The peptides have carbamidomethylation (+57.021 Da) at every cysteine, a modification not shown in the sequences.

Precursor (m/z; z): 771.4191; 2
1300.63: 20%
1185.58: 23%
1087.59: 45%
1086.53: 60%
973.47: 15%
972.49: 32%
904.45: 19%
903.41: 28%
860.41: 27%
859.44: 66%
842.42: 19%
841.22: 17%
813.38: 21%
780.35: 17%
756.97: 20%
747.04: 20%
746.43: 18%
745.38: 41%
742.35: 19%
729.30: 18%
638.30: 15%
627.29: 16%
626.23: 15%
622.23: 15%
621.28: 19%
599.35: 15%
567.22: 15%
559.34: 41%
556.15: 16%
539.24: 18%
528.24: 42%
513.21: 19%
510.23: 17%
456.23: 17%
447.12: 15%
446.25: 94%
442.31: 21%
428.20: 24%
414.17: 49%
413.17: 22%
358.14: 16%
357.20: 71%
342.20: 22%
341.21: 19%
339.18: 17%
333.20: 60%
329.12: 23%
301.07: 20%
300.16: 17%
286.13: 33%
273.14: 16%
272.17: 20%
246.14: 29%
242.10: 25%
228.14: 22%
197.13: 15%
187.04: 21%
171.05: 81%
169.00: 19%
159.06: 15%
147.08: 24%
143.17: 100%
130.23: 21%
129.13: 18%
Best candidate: AVADVNINWIIGEK, probability 99%
Modifications: none
Formula: C70H112N18O21
Precursor error: -0.8 ppm
Bonds covered: 11 of 13
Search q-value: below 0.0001
Protein: Phage Tail Collar (Tery_1091, Q116W7)
Position in protein: 157-170
Neutral mass: 1540.824 Da
Stretches of unproven order: A1-V2, G12-E13
Marked peaks:
mz,ion
147.08,y1
333.20,y3
446.25,y4
559.34,y5
745.38,y6
859.44,y7
972.49,y8
1086.53,y9
1185.58,y10
1300.63,y11
171.05,b2
242.10,b3
357.20,b4
456.23,b5
129.13,y1-18
842.42,y7-17
339.18,b4-18
780.35,b8-17
143.17,a2
329.12,a4
428.20,a5 or y4-18
159.06,imm W
358.14,b4 M+1
447.12,y4 M+1
746.43,y6 M+1
860.41,y7 M+1
973.47,y8 M+1
1087.59,y9 M+1

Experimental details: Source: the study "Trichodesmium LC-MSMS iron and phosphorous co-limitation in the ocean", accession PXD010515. The sample was prepared from Trichodesmium erythraeum IMS101. Sample conditions: strain: IMS101. Digestion was done with trypsin. Spectrometer: Orbitrap Fusion. Fragment tolerance: 0.5 m/z.